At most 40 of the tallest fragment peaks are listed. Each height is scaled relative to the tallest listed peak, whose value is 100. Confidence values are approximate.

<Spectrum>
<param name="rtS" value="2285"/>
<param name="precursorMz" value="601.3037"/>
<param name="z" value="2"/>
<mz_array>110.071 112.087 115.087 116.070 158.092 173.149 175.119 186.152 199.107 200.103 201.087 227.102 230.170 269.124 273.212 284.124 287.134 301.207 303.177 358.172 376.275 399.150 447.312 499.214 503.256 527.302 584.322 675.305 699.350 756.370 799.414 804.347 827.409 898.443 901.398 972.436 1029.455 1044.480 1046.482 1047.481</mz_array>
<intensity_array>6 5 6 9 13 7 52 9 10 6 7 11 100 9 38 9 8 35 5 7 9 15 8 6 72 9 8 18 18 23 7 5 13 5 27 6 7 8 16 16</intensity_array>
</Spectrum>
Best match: (tmt)-APEGN(deam)GAAER
Match confidence: 99%
PTMs: a TMT 6/10/11-plex tag on the N-terminus and deamidation on N5
Formula: C46[13C]4H81N14[15N]O19
Theoretical neutral mass: 1200.5938 Da
Matched intensity: 81%
Bond coverage: 9 of 9
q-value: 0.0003
From protein: 2-oxoglutarate and iron-dependent oxygenase domain-containing protein 3 (OGFOD3, Q6PK18)
Taxon: Homo sapiens
Measured neutral mass: 1200.593 Da
Residues whose order the peaks leave open: none
Peak annotations: imm(R-17) (112.087) | y1-17 (158.092) | y1 (175.119) | internal PE-28 (199.107) | internal GAA (200.103) | internal AE (201.087) | internal PE (227.102) | cleaved tag (230.170) | a1 (273.212) | internal PEG (284.124) | y2-17 (287.134) | b1 (301.207) | y3-17 (358.172) | internal PEGN(deam) (399.150) | y5 (503.256) | b3 (527.302) | b4 (584.322) | y7 (675.305) | b5 (699.350) | b6 (756.370) | a7 (799.414) | y8 (804.347) | b7 (827.409) | b8 (898.443) | y9 (901.398)

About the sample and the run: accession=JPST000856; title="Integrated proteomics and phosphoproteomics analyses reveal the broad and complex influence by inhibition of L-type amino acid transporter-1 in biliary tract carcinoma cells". Origin (species): Homo sapiens. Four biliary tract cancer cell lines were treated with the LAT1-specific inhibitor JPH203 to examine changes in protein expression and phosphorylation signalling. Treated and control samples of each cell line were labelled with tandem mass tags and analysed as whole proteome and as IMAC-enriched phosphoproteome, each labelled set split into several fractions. Protease for the digest: trypsin. Acquired on Q Exactive.